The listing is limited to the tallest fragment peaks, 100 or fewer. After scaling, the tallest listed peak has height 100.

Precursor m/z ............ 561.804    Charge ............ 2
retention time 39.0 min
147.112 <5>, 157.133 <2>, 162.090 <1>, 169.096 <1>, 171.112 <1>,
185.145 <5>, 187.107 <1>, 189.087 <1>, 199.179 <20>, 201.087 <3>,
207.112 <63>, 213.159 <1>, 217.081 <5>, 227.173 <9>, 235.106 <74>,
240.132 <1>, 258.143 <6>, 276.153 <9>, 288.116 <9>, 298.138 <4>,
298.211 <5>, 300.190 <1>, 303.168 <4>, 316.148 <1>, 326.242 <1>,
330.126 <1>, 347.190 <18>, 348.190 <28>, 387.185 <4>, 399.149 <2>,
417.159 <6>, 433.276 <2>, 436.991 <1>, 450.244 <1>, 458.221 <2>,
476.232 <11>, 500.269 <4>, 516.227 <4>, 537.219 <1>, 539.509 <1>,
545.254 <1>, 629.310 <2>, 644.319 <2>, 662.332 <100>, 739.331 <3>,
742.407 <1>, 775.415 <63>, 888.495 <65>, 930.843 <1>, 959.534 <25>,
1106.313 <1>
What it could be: {"YALIVSEAEK": "99%"}
Modifications: none | Protein: Alpha,alpha-trehalose-phosphate synthase [UDP-forming] 5 (TPS5, O23617) | Location: 508-517 | Species: Arabidopsis thaliana | Neutral mass: 1121.593 Da
Peaks accounted for:
147.112	y1 +K
276.153	y2 +E
347.190	y3 +A
476.232	y4 +E
662.332	y6 +VS
775.415	y7 +I
888.495	y8 +L
959.534	y9 +A
235.106	b2 +YA
348.190	b3 +L
258.143	y2-H2O
458.221	y4-H2O
545.254	y5-H2O
644.319	y6-H2O
207.112	a2
169.096	int(VS-H2O)
187.107	int(VS)
189.087	int(SE-CO)
199.179	int(LI-CO)
201.087	int(EA)
213.159	int(IV)
217.081	int(SE)
227.173	int(LI)
288.116	int(SEA)
298.138	int(VSE-H2O)
298.211	int(ALI)
300.190	int(IVS)
316.148	int(VSE)
326.242	int(LIV)
330.126	int(EAE)
387.185	int(VSEA)
417.159	int(SEAE)

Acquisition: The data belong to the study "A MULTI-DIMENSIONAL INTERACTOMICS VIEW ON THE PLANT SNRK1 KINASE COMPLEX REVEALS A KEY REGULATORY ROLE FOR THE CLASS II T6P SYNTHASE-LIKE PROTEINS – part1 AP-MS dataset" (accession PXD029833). Source organism: Arabidopsis thaliana. The digestion used trypsin.